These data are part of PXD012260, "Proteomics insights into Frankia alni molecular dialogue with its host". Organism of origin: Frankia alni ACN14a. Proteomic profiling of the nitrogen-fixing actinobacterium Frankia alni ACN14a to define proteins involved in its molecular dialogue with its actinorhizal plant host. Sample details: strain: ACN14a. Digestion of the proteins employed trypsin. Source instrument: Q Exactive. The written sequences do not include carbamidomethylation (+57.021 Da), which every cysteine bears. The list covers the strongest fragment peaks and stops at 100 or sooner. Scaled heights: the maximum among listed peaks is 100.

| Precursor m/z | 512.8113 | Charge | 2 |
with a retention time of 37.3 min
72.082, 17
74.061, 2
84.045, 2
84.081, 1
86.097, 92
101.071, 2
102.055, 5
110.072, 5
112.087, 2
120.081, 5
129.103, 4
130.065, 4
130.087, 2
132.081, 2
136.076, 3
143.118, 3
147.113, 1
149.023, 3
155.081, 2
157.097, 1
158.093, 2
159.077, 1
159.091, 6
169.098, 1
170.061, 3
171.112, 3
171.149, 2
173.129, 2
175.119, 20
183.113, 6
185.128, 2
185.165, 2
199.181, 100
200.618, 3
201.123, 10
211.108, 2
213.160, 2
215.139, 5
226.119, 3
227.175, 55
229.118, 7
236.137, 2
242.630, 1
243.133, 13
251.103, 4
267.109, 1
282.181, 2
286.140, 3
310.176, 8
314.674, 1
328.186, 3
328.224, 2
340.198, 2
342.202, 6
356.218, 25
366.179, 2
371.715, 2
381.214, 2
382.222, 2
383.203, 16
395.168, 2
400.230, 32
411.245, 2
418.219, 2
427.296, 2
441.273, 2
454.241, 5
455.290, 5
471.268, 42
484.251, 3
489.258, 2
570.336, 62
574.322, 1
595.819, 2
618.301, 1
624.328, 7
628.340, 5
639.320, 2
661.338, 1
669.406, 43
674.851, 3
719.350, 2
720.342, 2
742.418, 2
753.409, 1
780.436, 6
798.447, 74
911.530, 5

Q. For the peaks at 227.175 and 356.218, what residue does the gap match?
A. That is a gap of 129.043, so it matches glutamate (E) (residue mass 129.043).

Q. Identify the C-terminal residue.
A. The residue is arginine (R).

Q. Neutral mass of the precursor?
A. The value is 1023.608 Da, the product of (m/z − 1.00728) and 2.

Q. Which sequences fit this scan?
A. {"LLEVVAPQR": 0.99}

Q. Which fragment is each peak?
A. 199.181 a2; 86.097 imm. L/I; 798.447 y7; 570.336 y5; 227.175 b2; 669.406 y6; 471.268 y4; 400.230 y3; 356.218 b3; 175.119 y1; 72.082 imm. V; 383.203 y3-NH3; 243.133 internal-LE; 201.123 internal-EV-CO; 310.176 internal-EVV-H2O; 229.118 internal-EV; 780.436 y7-H2O; 342.202 internal-LEV; 911.530 y8; 215.139 internal-LE-CO; 454.241 y4-NH3; 102.055 imm. E; 455.290 b4; 226.119 internal-PQ; 143.118 internal-VA-CO; 171.112 internal-VA; 328.186 internal-EVV; 101.071 imm. Q; 112.087 imm. R-NH3; 211.108 internal-EV-H2O; 84.045 imm. E-H2O; 158.093 y1-NH3; 328.224 a3; 236.137 y4++; 441.273 internal-LEVV; 382.222 y3-H2O; 169.098 internal-AP